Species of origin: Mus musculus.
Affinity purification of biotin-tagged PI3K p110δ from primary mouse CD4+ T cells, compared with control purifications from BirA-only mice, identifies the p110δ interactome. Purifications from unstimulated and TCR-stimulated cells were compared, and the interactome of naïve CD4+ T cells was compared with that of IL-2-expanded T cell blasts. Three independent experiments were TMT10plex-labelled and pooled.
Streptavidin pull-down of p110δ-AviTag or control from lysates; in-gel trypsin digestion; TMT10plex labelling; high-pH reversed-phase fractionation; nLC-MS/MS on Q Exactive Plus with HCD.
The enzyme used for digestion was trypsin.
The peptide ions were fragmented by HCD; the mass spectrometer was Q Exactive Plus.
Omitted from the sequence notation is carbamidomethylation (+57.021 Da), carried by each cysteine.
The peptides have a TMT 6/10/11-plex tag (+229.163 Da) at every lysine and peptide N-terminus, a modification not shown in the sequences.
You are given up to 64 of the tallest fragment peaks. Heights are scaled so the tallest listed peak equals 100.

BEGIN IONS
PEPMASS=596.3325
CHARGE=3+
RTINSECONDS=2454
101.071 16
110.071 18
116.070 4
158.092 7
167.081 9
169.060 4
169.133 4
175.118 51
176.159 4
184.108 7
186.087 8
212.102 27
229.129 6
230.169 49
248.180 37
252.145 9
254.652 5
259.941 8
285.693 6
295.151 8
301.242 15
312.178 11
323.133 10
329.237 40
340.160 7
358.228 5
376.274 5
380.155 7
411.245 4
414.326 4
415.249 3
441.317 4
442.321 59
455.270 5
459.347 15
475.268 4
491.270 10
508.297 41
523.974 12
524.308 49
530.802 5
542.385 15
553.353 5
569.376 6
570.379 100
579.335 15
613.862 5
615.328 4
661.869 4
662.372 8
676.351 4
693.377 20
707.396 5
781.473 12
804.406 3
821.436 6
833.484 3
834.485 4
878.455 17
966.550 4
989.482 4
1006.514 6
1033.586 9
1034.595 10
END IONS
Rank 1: VLQPNQGQNAPVHR
Estimated confidence: 99%
Modified residues: only the fixed ones
Elemental formula: C74[13C]4H128N25[15N]O22
Precursor error: -2.5 ppm
Intensity explained: 69%
Precursor neutral mass: 1785.976 Da
Order taken from the database: P4-N5
Marked peaks: 101.071 is imm. Q, 110.071 is imm. H, 158.092 is y1-17, 175.118 is y1, 184.108 is int(PN-28), 186.087 is int(QG), 212.102 is int(PN), 230.169 is intact tag, 254.652 is y4(2+), 295.151 is y2-17, 301.242 is a1, 312.178 is y2, 329.237 is b1, 340.160 is int(QPN), 411.245 is y3, 414.326 is a2, 442.321 is b2, 491.270 is y4-17, 508.297 is y4, 542.385 is a3, 553.353 is b3-17, 570.379 is b3, 579.335 is y5, 676.351 is y6-17, 693.377 is y6, 781.473 is b5, 804.406 is y7-17, 821.436 is y7, 878.455 is y8, 966.550 is b7, 989.482 is y9-17, 1006.514 is y9